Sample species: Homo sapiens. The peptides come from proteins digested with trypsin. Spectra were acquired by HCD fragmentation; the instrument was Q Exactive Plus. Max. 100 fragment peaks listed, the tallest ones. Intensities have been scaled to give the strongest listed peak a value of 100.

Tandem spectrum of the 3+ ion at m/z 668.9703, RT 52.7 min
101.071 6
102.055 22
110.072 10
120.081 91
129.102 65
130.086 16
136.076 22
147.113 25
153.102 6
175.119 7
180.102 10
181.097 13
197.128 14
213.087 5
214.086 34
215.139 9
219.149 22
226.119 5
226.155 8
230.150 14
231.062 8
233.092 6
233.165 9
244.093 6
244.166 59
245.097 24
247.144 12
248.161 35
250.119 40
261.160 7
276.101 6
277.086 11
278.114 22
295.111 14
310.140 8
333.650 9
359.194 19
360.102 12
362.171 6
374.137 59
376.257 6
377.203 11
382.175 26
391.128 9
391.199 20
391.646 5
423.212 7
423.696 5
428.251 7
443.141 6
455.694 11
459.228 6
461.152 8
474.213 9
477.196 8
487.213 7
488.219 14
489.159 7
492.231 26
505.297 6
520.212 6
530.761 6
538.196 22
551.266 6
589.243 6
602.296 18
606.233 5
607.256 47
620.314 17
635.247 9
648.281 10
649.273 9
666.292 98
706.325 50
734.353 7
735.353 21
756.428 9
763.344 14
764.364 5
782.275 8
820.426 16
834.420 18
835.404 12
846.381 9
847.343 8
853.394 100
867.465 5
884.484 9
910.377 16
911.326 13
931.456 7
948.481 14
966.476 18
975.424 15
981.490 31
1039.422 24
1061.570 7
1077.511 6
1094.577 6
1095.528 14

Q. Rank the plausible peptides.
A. KFM[+15.9949]QDPM[+15.9949]EIFVDDETK
How sure: high, 99%

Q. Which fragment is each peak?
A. 853.394: y7 | 666.292: b5 | 120.081: Imm-F | 129.102: y1-H2O | 374.137: PM[+15.9949]E internal | 706.325: y6 | 607.256: y5 | 248.161: y2 | 382.175: b6++ | 492.231: y4 | 147.113: y1 | 1039.422: b8 | 245.097: PM[+15.9949] internal | 102.055: Imm-E | 219.149: FV-CO internal | 538.196: FM[+15.9949]QD internal | 735.353: a6 | 359.194: y3-H2O | 602.296: b5-CH4SO | 966.476: y8 | 130.086: y1-NH3 | 910.377: b7 | 975.424: b8-CH4SO | 763.344: b6 | 1095.528: y9 | 295.111: FM[+15.9949] internal | 230.150: y2-H2O | 360.102: DDE internal | 247.144: FV internal | 377.203: y3 | 455.694: b7++ | 277.086: M[+15.9949]E internal | 648.281: b5-H2O | 180.102: y3-H2O++ | 846.381: b7-CH4SO | 333.650: b5++ | 391.128: M[+15.9949]QD internal | 233.165: IF-CO internal | 461.152: DDET internal | 231.062: DD internal | 477.196: FVDD internal | 261.160: IF internal | 362.171: FVD internal | 589.243: y5-H2O | 101.071: Imm-Q | 551.266: b4 | 244.093: QD internal | 276.101: M[+15.9949]Q internal | 520.212: b8++ | 1077.511: y9-H2O | 213.087: DP internal
Likely co-fragmented peptide: NYIQSLTQM[+15.9949]PK/2 at m/z 669.84, with 244.166: y2 | 278.114: b2 | 391.199: b3 | 820.426: b7 | 948.481: b8 | 1061.570: y9